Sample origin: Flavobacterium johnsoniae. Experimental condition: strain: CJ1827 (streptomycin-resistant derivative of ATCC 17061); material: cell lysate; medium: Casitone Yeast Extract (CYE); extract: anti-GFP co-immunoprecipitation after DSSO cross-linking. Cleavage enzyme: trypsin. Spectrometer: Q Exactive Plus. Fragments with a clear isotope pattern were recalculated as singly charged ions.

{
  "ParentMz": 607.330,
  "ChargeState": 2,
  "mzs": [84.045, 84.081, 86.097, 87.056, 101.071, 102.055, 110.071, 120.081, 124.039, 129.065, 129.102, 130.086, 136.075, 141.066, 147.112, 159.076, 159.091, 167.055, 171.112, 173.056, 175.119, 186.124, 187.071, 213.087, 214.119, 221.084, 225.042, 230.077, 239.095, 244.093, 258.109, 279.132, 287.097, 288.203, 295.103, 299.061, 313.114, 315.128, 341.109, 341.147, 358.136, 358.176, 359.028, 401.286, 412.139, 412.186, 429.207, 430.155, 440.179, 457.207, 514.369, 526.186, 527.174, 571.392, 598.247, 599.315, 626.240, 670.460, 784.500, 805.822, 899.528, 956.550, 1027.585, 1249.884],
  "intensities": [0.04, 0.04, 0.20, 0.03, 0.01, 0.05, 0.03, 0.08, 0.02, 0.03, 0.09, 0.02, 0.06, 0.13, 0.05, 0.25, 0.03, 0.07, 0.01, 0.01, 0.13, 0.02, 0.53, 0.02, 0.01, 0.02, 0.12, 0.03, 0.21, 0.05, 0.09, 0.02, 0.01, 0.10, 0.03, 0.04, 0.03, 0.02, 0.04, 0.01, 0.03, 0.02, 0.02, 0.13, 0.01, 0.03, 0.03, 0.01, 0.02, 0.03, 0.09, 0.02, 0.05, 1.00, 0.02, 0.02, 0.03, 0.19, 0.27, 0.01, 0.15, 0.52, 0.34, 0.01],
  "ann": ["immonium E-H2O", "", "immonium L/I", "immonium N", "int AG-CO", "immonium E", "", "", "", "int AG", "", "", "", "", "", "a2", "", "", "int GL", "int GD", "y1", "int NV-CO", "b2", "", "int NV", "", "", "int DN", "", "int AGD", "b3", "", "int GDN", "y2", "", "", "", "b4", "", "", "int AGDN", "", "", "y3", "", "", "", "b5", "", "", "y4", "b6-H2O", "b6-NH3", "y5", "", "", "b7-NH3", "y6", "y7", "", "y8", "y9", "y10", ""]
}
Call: GEAGDNVGLLLR
Confidence: almost certain
Also possible: none
PTMs: none
Formula: C51H88N16O18
Calculated mass: 1212.6463 Da
Intensity explained: 76%
Protein match: Elongation factor Tu (tuf, A5FIJ9)
Neutral mass: 1212.645 Da